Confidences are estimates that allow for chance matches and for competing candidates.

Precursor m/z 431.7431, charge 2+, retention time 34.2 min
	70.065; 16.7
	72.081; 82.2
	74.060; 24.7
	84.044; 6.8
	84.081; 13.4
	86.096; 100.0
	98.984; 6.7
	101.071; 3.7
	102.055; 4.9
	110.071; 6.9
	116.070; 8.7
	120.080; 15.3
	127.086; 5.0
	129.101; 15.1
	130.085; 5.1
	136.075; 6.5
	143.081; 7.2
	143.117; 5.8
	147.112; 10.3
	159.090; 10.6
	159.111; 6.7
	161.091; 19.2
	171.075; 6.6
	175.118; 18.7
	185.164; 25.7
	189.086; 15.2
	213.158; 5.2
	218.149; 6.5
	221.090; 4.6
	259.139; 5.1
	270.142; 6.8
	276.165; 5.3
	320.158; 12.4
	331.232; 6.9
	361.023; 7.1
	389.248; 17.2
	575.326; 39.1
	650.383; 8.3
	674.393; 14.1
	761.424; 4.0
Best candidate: TSVWLTR (99%)
Modified residues: none
Elemental formula: C39H63N11O11
Calculated monoisotopic mass: 861.4709 Da
Precursor mass error: +0.9 ppm
Bond coverage: 6 of 6
Protein: Lysophospholipid acyltransferase (PHATRDRAFT_20460, B7G018)
Protein positions: 372-378
Neutral mass: 861.472 Da
Fragment matches: 72.081 immonium V; 74.060 a1; 86.096 immonium L/I; 159.090 immonium W; 161.091 a2; 171.075 b2-H2O; 175.118 y1; 189.086 b2; 259.139 y2-NH3; 270.142 b3-H2O; 276.165 y2; 389.248 y3; 575.326 y4; 674.393 y5; 761.424 y6

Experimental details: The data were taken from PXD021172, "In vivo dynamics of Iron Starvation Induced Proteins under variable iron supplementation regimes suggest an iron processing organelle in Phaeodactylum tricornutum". Sampled organism(s): Phaeodactylum tricornutum. For digestion, trypsin was used. The experiment used Q Exactive Plus as its mass spectrometer.